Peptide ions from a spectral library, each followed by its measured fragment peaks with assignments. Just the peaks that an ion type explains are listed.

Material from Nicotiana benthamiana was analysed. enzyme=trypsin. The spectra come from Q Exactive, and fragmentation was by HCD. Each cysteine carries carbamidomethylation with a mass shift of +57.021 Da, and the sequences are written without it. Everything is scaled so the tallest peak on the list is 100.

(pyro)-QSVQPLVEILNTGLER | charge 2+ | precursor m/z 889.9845
[175.119]=31 <y1>
[183.149]=34 <int. PL-CO>
[211.144]=34 <int. PL>
[213.158]=7 <int. LV>
[228.134]=22 <int. VQ>
[270.144]=15 <a3>
[280.129]=19 <b3-H2O>
[298.140]=23 <b3>
[300.153]=8 <int. GLE>
[304.160]=9 <y2>
[310.211]=26 <int. PLV>
[315.167]=21 <int. SVQ>
[329.181]=7 <int. LNT>
[426.196]=42 <b4>
[439.256]=23 <int. PLVE>
[474.269]=13 <y4>
[523.253]=21 <b5>
[552.339]=10 <int. PLVEI>
[575.307]=9 <y5>
[608.338]=14 <a6>
[636.336]=24 <b6>
[689.358]=30 <y6>
[732.916]=9 <y13-NH3^2>
[802.441]=36 <y7>
[915.525]=49 <y8>
[1044.567]=100 <y9>
[1143.633]=67 <y10>
[1353.767]=95 <y12>
Confidence: very high, 99%